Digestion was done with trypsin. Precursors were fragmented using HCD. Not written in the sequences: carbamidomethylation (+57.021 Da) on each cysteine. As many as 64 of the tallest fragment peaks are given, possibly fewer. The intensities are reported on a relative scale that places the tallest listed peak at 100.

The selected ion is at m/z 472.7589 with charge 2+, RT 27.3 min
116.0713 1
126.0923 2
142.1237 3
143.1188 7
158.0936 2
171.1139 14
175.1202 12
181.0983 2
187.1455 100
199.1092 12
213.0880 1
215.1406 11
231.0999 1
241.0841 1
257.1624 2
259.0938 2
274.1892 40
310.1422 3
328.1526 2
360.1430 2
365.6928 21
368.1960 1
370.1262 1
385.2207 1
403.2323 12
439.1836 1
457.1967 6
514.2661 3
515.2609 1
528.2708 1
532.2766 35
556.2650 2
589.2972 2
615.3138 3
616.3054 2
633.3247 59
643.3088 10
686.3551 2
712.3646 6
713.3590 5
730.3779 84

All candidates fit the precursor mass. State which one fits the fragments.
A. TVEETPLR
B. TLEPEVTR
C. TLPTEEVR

C
The b and y ions that match come to 1 for A, 4 for B and 8 for C.

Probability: 99%
Peaks accounted for:
| m/z | ion |
|---|---|
| 175.12 | y(1) |
| 274.19 | y(2) |
| 403.23 | y(3) |
| 532.28 | y(4) |
| 633.32 | y(5) |
| 730.38 | y(6) |
| 365.69 | y(6)^2 |
| 215.14 | b(2) |
| 158.09 | y(1)-NH3 |
| 257.16 | y(2)-NH3 |
| 385.22 | y(3)-H2O |
| 514.27 | y(4)-H2O |
| 615.31 | y(5)-H2O |
| 712.36 | y(6)-H2O |
| 187.15 | a(2) |
| 171.11 | int. PT-CO |
| 181.10 | int. PT-H2O |
| 199.11 | int. PT |
| 213.09 | int. TE-H2O |
| 231.10 | int. TE |
| 241.08 | int. EE-H2O |
| 259.09 | int. EE |
| 310.14 | int. PTE-H2O |
| 328.15 | int. PTE |
| 360.14 | int. TEE |
| 457.20 | int. PTEE |
| 556.27 | int. PTEEV |